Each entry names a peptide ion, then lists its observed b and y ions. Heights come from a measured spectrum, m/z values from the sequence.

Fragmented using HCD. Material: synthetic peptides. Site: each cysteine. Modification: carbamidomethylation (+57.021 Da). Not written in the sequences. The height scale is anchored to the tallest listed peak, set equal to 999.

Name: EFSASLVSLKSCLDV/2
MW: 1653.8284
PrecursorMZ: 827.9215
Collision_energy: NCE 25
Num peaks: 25
118.086 20 y1
233.113 220 y2
277.118 140 b2
346.197 70 y3
364.150 110 b3
435.187 100 b4
506.228 50 y4
522.219 100 b5
593.260 50 y5
635.304 190 b6
711.869 50 b13 2+
721.355 400 y6
734.372 190 b7
769.382 210 b14 2+
821.404 50 b8
834.439 260 y7
921.471 999 y8
1020.539 869 y9
1133.623 250 y10
1149.615 50 b11
1220.656 330 y11
1291.693 110 y12
1309.646 60 b12
1378.725 130 y13
1422.730 70 b13

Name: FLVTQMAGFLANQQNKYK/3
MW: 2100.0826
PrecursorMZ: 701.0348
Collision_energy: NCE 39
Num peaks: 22
147.113 599 y1
261.160 999 b2
310.176 250 y2
360.228 50 b3
438.271 140 y3
497.259 70 y8 2+
552.314 240 y4
655.846 60 y11 2+
680.373 140 y5
691.365 80 y12 2+
756.885 60 y13 2+
791.412 140 b7
808.431 110 y6
848.433 70 b8
922.474 350 y7
993.511 400 y8
995.502 90 b9
1106.595 290 y9
1253.664 70 y10
1293.666 100 b12
1310.685 170 y11
1381.722 170 y12

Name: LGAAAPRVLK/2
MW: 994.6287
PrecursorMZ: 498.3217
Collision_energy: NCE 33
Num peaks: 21
147.113 170 y1
171.113 659 b2
242.150 430 b3
260.197 50 y2
306.713 60 y5 2+
313.187 130 b4
342.232 90 y6 2+
359.265 20 y3
377.750 120 y7 2+
384.224 30 b5
413.269 220 y8 2+
441.780 300 y9 2+
515.366 20 y4
612.419 979 y5
637.378 30 b7
683.456 589 y6
736.446 110 b8
754.493 679 y7
825.531 350 y8
849.531 90 b9
882.552 999 y9

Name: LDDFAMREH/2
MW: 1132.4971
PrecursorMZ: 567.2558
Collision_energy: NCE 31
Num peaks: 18
156.077 739 y1
229.118 390 b2
285.119 80 y2
322.153 20 y5 2+
344.145 679 b3
395.687 300 y6 2+
441.220 180 y3
453.200 509 y7 2+
491.214 40 b4
510.714 490 y8 2+
562.251 30 b5
572.261 569 y4
643.298 999 y5
790.366 470 y6
849.392 60 b7
905.393 709 y7
978.435 180 b8
1020.420 519 y8

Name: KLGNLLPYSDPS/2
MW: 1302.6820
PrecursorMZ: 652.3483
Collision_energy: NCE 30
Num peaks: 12
203.103 999 y2
299.208 10 b3
318.130 90 y3
368.739 20 b7 2+
526.335 70 b5
639.419 440 b6
665.278 250 y6
736.472 30 b7
778.362 30 y7
899.535 80 b8
986.567 40 b9
1101.594 470 b10